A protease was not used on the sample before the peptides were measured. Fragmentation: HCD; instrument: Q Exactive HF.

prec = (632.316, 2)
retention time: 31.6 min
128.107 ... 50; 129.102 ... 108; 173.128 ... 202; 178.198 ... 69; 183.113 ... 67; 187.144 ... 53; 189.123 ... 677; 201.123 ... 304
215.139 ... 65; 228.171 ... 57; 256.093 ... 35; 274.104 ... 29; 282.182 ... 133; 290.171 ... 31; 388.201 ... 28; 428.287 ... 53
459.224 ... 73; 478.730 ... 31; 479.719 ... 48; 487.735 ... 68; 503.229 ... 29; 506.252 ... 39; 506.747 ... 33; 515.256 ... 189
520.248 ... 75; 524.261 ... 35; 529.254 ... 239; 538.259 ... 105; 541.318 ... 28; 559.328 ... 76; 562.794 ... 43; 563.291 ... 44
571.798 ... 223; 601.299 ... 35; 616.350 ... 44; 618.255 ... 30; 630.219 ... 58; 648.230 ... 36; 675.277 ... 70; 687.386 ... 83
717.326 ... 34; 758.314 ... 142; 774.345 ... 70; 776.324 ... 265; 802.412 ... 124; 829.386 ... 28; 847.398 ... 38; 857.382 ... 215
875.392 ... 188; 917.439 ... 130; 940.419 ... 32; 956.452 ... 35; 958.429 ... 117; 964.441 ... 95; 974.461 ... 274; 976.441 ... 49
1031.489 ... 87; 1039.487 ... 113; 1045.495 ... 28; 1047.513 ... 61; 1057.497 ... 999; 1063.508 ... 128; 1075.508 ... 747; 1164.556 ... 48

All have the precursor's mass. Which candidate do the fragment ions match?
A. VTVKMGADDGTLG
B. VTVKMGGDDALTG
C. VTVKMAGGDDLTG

VTVKMGADDGTLG (A). Series b and y, matched ions: 17 for A, 10 for B and 10 for C.

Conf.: very strong, 99%
Interpreted peaks: a2 at 173.128, b2-18 at 183.113, internal TL-28 at 187.144, y2 at 189.123, b2 at 201.123, internal TL at 215.139, internal VK at 228.171, internal DGT-18 at 256.093, internal DGT at 274.104, b3-18 at 282.182, y3 at 290.171, internal KMGA at 388.201, b4 at 428.287, b9^2 at 459.224, b10-18^2 at 478.730, b10^2 at 487.735, b11-18^2 at 529.254, b11^2 at 538.259, b5-18 at 541.318, b5 at 559.328, b6 at 616.350, b7 at 687.386, b8 at 802.412, b9 at 917.439, b10-18 at 956.452, y10 at 964.441, b10 at 974.461, y11-18 at 1045.495, a11 at 1047.513, b11-18 at 1057.497, y11 at 1063.508, b11 at 1075.508, y12 at 1164.556